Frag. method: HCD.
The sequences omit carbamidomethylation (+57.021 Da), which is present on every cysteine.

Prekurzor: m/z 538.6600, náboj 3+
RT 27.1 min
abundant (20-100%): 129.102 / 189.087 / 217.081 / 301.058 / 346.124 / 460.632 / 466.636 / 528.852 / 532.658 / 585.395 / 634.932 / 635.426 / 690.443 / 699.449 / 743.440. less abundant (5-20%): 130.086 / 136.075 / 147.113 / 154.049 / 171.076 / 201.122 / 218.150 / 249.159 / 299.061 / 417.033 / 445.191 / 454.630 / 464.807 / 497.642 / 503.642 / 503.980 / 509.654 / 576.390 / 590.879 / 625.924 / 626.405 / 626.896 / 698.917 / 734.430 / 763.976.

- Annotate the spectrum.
  147.11 -> y1 | 218.15 -> y2 | 464.81 -> y8 2+ | 528.85 -> y9 2+ | 585.40 -> y10 2+ | 634.93 -> y11 2+ | 699.45 -> y12 2+ | 466.64 -> y12 3+ | 763.98 -> y13 2+ | 509.65 -> y13 3+ | 217.08 -> b2 | 346.12 -> b3 | 445.19 -> b4 | 698.92 -> b12 2+ | 734.43 -> b13 2+ | 129.10 -> y1-H2O | 130.09 -> y1-NH3 | 201.12 -> y2-NH3 | 690.44 -> y12-H2O 2+ | 189.09 -> a2 | 532.66 -> precursor-H2O 3+

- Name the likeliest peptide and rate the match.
  #1 SEEVLKNRAIKKAK (very high, 99%)